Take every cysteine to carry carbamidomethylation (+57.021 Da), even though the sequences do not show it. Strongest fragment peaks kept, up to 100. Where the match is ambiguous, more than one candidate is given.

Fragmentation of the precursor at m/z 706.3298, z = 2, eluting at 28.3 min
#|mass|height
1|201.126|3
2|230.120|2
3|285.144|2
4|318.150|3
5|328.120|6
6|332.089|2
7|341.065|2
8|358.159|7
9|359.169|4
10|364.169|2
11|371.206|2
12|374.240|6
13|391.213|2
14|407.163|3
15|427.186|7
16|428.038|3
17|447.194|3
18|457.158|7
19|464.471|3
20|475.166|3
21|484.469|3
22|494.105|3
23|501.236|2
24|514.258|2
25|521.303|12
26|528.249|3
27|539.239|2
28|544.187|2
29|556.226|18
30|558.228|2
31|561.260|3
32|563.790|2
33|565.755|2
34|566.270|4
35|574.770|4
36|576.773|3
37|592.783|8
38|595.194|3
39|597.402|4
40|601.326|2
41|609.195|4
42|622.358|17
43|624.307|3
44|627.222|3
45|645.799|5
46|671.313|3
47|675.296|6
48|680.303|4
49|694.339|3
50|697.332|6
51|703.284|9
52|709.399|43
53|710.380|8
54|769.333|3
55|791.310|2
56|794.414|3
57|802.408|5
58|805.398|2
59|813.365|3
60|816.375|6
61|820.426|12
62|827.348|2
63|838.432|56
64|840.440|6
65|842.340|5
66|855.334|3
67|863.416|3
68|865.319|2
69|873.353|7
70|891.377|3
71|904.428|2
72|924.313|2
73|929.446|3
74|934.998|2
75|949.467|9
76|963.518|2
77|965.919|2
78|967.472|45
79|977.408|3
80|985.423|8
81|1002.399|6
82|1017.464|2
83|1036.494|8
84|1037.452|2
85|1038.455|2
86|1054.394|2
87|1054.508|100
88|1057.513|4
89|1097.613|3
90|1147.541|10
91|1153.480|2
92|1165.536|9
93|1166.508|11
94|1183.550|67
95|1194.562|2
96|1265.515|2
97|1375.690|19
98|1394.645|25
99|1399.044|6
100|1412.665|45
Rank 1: DLESEESTFNLK
Confidence: 99%
Molecular formula: C60H94N14O25
Precursor error: -4.5 ppm
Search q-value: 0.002
Measured neutral mass: 1410.645 Da
Order not shown by the fragments: D1-L2, N10-K12
Annotation:
- a2, 201.126
- b3, 358.159
- y3, 374.240
- b4-H2O, 427.186
- internal ESEE, 475.166
- y4, 521.303
- b5-H2O, 556.226
- y5, 622.358
- precursor-H2O^2+, 697.332
- b6, 703.284
- y6, 709.399
- y7-H2O, 820.426
- y7, 838.432
- b8-H2O, 873.353
- y8-H2O, 949.467
- y8, 967.472
- y9-H2O, 1036.494
- y9, 1054.508
- y10-H2O, 1165.536
- y10-NH3, 1166.508
- y10, 1183.550

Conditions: The sample derives from Phytophthora nicotianae. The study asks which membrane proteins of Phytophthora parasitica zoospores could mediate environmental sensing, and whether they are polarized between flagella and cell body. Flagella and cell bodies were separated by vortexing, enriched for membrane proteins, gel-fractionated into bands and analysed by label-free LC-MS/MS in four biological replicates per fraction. Recorded for this sample: material: zoospore cell body membrane fraction; time: zoospore stage; medium: V8 liquid medium, then 2% water agar for 7 days, zoospores released in water; extract: membrane-enriched (Mem-PER), SDS-PAGE gel band in-gel tryptic digest. Digestion: trypsin. What were the spectra measured on? timsTOF Pro.